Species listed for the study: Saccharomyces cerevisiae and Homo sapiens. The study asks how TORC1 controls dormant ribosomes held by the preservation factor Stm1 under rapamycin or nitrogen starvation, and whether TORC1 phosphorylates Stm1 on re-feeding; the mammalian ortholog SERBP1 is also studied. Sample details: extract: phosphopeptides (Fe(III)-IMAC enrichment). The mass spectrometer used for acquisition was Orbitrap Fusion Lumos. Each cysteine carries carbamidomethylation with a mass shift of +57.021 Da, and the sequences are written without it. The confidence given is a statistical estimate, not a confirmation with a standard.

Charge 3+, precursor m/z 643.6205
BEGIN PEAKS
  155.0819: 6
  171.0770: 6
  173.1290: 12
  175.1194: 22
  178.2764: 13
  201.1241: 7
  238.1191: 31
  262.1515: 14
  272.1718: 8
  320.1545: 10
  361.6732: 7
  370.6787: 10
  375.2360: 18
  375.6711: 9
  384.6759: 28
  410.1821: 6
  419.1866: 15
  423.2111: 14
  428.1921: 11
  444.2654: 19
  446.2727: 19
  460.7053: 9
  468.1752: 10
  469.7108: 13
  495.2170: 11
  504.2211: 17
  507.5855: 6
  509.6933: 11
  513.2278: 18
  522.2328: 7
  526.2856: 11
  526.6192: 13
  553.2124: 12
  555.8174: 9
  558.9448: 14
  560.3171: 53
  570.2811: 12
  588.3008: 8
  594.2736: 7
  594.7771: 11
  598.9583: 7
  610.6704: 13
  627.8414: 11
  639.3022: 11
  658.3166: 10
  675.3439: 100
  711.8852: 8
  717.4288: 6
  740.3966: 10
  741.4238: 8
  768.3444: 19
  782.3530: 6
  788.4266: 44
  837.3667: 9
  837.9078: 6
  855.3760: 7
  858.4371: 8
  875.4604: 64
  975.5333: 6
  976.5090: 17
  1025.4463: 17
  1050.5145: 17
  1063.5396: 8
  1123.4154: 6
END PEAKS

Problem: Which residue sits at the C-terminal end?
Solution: Residue: arginine (R).

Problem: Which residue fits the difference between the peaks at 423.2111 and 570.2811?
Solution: Spacing 147.0700 -> phenylalanine (F), residue mass 147.0684.

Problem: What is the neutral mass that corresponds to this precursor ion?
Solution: From (m/z − 1.00728) × 3 we get 1927.840 Da.

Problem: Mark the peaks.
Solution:
internal SI-CO 173.1290
y1+ 175.1194
internal SI 201.1241
y2+ 262.1515
b5-H3PO4++ 320.1545
y3+ 375.2360
b6-H3PO4++ 384.6759
b3+ 423.2111
b7-H3PO4++ 428.1921
y4+ 446.2727
b7-H2O++ 468.1752
b9-H3PO4++ 522.2328
y5+ 560.3171
b4+ 570.2811
b5-H3PO4+ 639.3022
y6-NH3+ 658.3166
y6+ 675.3439
b6-H3PO4+ 768.3444
y7+ 788.4266
b7-H3PO4+ 855.3760
y8-NH3+ 858.4371
y8+ 875.4604
y9+ 976.5090
y10+ 1063.5396
b9-H2O+ 1123.4154

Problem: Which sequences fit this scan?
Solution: ERHFS[Phospho]ESTSIDNALSR [98%]

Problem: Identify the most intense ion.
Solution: Ion y6+ is the peak at m/z 675.3439: the last 6 residues (DNALSR), charge 1+.

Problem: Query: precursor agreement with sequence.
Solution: The computed m/z is 643.6215; the error is therefore -1.5 ppm.